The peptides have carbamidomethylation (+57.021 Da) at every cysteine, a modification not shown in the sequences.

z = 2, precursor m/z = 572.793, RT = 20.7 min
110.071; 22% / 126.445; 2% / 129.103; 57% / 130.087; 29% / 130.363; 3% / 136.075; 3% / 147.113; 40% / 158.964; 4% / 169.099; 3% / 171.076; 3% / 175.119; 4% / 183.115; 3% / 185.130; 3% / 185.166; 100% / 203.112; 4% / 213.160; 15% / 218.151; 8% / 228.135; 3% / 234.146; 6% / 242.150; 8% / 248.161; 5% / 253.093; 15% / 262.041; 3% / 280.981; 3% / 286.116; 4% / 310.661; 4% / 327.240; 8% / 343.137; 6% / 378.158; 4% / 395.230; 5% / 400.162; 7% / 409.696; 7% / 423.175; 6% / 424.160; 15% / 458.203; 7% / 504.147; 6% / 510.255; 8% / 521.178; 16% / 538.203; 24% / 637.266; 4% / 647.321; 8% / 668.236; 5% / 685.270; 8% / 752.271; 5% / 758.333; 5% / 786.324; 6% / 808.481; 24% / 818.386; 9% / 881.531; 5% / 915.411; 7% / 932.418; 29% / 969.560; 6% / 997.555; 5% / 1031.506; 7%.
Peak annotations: {"147.11": "y1", "248.16": "y2", "395.23": "y3", "510.26": "y4", "647.32": "y5", "818.39": "y7", "409.70": "y7(2+)", "932.42": "y8", "1031.51": "y9", "213.16": "b2", "129.10": "y1-H2O", "130.09": "y1-NH3", "915.41": "y8-NH3", "458.20": "y8-NH3(2+)", "185.17": "a2", "253.09": "HD internal", "286.12": "NGN internal", "400.16": "HDF internal", "423.18": "NGNH internal", "424.16": "GNHD internal", "110.07": "imm H"}
Proposed sequence: IVNGNHDFTK - 99%
Modified residues: none | Chemical formula: C50H77N15O16 | Theoretical neutral mass: 1143.5673 Da | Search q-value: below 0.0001 | Observed mass: 1143.571 Da | Order not shown by the fragments: G4-N5

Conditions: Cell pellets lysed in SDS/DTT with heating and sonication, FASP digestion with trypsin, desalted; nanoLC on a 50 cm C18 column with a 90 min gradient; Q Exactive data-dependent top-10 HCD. Recorded for this sample: material: cell pellet. Digested with trypsin. Run on Q Exactive.